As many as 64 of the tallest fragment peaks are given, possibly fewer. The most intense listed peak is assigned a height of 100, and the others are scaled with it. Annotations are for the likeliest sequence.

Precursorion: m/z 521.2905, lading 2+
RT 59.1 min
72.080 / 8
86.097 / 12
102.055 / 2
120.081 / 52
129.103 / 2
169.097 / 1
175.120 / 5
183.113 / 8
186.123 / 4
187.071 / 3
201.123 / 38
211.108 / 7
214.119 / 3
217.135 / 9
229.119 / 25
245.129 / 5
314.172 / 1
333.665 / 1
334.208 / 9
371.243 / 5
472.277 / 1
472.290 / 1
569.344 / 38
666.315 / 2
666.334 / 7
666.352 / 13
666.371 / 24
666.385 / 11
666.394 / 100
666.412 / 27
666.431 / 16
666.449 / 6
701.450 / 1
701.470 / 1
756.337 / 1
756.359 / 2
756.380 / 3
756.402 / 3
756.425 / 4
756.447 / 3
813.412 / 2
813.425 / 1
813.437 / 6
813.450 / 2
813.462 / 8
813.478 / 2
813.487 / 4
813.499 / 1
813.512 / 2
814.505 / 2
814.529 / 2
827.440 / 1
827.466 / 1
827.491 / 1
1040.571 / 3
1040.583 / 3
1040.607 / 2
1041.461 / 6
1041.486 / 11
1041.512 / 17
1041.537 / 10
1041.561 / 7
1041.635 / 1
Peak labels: {"y1 +R": 175.120, "y3 +PV": 371.243, "y4 +T": 472.290, "y5 +P": 569.344, "y6 +P": 666.394, "y7 +F": 813.462, "b2 +EV": 229.119, "b2-18": 211.108, "a1": 102.055, "a2": 201.123, "internal-FP-28": 217.135, "internal-FP": 245.129, "immonium V": 72.080, "immonium F": 120.081}
Call: EVFPPTPVR [99%]
Monoisotopic mass: 1040.5655 Da | Mass error: +0.9 ppm | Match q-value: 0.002 | Organism: Homo sapiens | Residues the ladder does not order: E1-V2, P7-V8

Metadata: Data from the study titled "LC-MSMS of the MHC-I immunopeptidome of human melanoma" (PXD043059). Species: Homo sapiens. The spectra come from peptides that were not subjected to protease digestion. Acquisition instrument: orbitrap.